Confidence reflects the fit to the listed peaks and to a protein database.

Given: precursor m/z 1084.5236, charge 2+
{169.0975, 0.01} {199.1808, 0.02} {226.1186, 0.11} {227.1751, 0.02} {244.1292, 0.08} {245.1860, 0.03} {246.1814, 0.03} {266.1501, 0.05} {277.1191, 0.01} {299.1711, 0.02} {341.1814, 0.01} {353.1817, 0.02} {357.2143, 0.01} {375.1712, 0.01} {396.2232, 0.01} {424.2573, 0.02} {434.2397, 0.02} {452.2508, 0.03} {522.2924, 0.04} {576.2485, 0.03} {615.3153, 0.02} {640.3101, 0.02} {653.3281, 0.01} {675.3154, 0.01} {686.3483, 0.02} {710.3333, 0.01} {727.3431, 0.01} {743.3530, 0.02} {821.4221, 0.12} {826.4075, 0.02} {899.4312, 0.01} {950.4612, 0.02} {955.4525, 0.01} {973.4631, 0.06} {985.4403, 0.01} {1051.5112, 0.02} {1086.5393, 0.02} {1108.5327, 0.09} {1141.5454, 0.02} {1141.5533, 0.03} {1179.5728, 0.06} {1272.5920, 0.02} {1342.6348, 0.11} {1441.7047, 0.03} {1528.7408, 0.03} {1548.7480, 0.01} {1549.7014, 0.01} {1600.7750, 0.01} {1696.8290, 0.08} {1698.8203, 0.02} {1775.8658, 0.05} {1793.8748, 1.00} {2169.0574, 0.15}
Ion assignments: {"y2+": 246.18, "y4+": 522.29, "y5+": 653.33, "y7+": 821.42, "y8+": 950.46, "y9+": 1051.51, "y10+": 1108.53, "y11+": 1179.57, "y12+": 1342.63, "y13+": 1441.70, "y14+": 1528.74, "y16+": 1696.83, "y17+": 1793.87, "b3+": 244.13, "b4+": 375.17, "b7+": 640.31, "b8+": 727.34, "b9+": 826.41, "y3-H2O+": 357.21, "y17-H2O+": 1775.87, "b3-H2O+": 226.12, "internal PA": 169.10, "internal PPA": 266.15, "internal FE": 277.12, "internal PPAS": 353.18, "internal PPASV": 452.25, "internal PAMFE": 576.25, "internal PPASVY": 615.32, "internal PAMFEV": 675.32}
Best match: GSVMPPASVYAGTEPAMFEVK
Probability correct: 99%
Modified residues: none
Mass error: -0.1 ppm
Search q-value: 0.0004
Protein match: Tudor domain-containing protein (NEMVEDRAFT_v1g248107, A7SYL7)
Residues: 351-371
Organism: Nematostella vectensis
Observed mass: 2167.033 Da
Residues the ladder does not order: G1-V3, P6-A7, P15-A16, F18-E19, V20-K21

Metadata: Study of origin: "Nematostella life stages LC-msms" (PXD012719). The biological material was derived from Nematostella vectensis. Protease for the digest: trypsin. The instrument used was Q Exactive. Fragments with a clear isotope pattern were recalculated as singly charged ions.